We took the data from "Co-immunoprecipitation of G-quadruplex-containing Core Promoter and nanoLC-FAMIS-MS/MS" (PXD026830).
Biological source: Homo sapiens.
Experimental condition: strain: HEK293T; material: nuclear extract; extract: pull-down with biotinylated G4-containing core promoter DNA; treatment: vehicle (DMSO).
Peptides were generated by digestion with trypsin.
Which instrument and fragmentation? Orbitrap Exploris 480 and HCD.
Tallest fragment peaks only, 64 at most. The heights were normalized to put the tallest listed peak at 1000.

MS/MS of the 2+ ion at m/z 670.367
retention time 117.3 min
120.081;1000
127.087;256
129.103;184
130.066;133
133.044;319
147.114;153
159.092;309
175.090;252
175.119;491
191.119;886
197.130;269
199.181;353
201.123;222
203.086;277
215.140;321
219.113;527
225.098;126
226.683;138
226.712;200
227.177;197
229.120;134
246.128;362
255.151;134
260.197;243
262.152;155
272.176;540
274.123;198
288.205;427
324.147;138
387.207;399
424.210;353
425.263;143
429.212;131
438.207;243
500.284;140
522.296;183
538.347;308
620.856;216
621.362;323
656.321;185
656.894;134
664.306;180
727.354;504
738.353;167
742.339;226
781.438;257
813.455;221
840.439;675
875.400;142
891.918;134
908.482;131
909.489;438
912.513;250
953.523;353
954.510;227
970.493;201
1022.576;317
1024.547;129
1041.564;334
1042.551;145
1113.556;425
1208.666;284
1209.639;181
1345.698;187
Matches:
1. LLC[Carbamidomethyl]LLANGFYR (high)
Cleavages seen: 6 of 10
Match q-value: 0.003
Protein match: DNA repair protein complementing XP-C cells (XPC, Q01831)
Residues: 210-220
Species: Homo sapiens
Peptide ends: one end was not made by the enzyme
Order not shown by the fragments: N7-Y10
Fragment ions:
- imm(F), 120.08
- imm(C(cam)), 133.04
- y1, 175.12
- a2, 199.18
- b2, 227.18
- b3, 387.21
- y5, 656.32
- y6, 727.35
- b7-NH3, 781.44
- y7, 840.44
- y8, 953.52
- y9, 1113.56